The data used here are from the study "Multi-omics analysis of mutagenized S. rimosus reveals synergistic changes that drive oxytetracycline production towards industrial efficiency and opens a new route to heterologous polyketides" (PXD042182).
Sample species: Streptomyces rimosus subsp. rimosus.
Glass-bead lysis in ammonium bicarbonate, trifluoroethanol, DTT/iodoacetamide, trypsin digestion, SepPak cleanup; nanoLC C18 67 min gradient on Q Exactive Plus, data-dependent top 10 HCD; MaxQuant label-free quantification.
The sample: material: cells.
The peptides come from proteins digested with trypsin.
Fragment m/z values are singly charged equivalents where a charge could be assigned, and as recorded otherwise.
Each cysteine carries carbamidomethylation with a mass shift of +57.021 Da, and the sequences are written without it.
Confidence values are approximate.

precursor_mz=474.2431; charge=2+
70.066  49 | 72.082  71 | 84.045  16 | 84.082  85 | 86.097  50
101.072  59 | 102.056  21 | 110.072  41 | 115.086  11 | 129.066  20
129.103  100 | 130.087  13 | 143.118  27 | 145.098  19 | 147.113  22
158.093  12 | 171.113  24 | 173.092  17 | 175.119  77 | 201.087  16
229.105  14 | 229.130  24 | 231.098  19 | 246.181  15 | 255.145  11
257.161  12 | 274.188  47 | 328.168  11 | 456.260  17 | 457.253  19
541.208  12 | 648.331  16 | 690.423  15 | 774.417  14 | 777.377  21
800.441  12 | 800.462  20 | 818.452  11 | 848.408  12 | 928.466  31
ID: VAEETSGVR
Confidence: very strong
Molecular formula: C38H66N12O16 | Monoisotopic mass: 946.4720 Da | Precursor error: -0.3 ppm | Share of listed intensity explained: 32% | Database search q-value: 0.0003 | Protein match: CDP-glycerol:poly(Glycerophosphate) glycerophosphotransferase (tagF1, A0ABY3Z5T2) | Protein positions: 753-761 | Stretches of unproven order: E4-G7
Matched peaks:
70.066  49 [none] | 72.082  71 [imm. V] | 84.045  16 [imm. E-H2O] | 84.082  85 [none] | 86.097  50 [none]
101.072  59 [none] | 102.056  21 [imm. E] | 110.072  41 [none] | 115.086  11 [none] | 129.066  20 [none]
129.103  100 [none] | 130.087  13 [none] | 143.118  27 [a2] | 145.098  19 [none] | 147.113  22 [none]
158.093  12 [y1-NH3] | 171.113  24 [b2] | 173.092  17 [none] | 175.119  77 [y1] | 201.087  16 [none]
229.105  14 [none] | 229.130  24 [none] | 231.098  19 [none] | 246.181  15 [none] | 255.145  11 [none]
257.161  12 [y2-NH3] | 274.188  47 [y2] | 328.168  11 [none] | 456.260  17 [none] | 457.253  19 [none]
541.208  12 [none] | 648.331  16 [y6] | 690.423  15 [none] | 774.417  14 [none] | 777.377  21 [y7]
800.441  12 [none] | 800.462  20 [none] | 818.452  11 [none] | 848.408  12 [y8] | 928.466  31 [none]